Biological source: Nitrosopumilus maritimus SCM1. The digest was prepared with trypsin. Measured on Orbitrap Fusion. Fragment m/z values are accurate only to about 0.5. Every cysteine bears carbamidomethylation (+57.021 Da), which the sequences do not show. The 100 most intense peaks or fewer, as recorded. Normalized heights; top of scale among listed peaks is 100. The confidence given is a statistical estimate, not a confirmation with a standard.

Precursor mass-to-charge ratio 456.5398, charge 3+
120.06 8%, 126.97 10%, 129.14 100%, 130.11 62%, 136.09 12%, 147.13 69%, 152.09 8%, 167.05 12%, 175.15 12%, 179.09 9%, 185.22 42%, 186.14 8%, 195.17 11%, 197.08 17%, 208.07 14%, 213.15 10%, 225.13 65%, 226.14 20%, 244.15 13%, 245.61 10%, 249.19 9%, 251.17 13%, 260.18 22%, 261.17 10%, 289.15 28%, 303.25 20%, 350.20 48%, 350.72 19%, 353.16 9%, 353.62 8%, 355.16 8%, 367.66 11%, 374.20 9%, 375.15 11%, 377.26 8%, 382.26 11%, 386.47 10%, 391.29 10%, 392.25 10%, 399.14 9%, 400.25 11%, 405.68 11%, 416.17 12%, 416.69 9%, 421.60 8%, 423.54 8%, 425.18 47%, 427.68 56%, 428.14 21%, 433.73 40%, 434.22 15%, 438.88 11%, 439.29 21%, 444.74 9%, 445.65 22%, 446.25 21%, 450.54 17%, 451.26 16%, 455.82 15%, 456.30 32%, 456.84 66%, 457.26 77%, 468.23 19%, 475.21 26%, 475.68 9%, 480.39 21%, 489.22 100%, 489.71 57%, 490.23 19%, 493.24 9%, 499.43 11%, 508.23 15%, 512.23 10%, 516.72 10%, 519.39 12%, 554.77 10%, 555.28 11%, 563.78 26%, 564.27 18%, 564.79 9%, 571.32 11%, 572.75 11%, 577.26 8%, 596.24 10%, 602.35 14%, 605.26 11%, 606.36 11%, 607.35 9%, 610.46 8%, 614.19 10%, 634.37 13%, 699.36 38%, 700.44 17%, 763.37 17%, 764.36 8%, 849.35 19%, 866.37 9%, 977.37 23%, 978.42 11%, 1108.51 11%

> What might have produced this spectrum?
SHQDHEDQMIK
Match confidence: 0.99

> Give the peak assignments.
y1-H2O = 129.14, y1 = 147.13, a2 = 197.08, b2 = 225.13, y2 = 260.18, b5 2+ = 303.25, b3 = 353.16, b6 2+ = 367.66, y3 = 391.29, b7 2+ = 425.18, y10 3+ = 427.68, b4 = 468.23, b8 2+ = 489.22, y8 2+ = 508.23, y4 = 519.39, b9 2+ = 554.77, b5 = 605.26, y5 = 634.37, y6 = 763.37, y6 isotope = 764.36, b7 = 849.35, b8 = 977.37, b8 isotope = 978.42, b9 = 1108.51

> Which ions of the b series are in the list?
b2, b3, b4, b5, b6, b7, b8 and b9.

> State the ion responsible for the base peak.
The ion b8 2+ gives the peak at m/z 489.22; it corresponds to the first 8 residues (SHQDHEDQ), charge 2+.